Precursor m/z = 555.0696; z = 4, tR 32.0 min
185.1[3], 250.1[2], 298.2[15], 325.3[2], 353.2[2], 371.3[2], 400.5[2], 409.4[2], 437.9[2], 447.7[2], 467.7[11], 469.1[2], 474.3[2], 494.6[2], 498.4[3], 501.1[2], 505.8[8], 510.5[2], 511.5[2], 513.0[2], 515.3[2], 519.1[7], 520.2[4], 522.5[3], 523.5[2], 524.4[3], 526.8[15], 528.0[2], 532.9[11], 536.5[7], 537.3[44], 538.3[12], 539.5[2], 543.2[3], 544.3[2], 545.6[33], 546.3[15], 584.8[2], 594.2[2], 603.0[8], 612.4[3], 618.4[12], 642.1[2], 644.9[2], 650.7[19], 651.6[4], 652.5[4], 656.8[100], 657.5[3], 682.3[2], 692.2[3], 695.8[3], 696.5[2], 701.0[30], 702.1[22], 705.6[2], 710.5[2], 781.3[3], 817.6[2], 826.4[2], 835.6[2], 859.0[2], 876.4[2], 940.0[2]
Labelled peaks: 656.8 [y(18)^3], 537.3 [y(5)], 545.6 [y(10)^2], 701.0 [y(13)^2], 618.4 [y(17)^3], 538.3 [y(5) isotope], 467.7 [y(13)^3], 603.0 [y(11)^2], 250.1 [b(2)], 876.4 [y(16)^2]
Candidates, best first: {"IK(+8)DTTNK(+8)PVDTSR(+10)PTVVSPK(+8)": "99%"}
Elemental formula: C70[13C]24H163N17[15N]10O32; Explained intensity: 53%; Bonds covered: 7 of 19; Protein: Pyruvate oxidase (poxB, A0A0H3KIX5); Protein positions: 170-189; Residues the ladder does not order: I1-K2, T5-K7, P8-V9, T11-T15, V16-K20

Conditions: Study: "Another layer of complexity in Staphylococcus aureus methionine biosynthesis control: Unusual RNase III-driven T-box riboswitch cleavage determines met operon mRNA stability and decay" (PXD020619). The origin of the sample is Staphylococcus aureus subsp. aureus str. Newman. Protein digestion was performed with trypsin. Tandem mass spectra were obtained by CID. Fragments were measured at unit resolution, so match them within 0.5 m/z.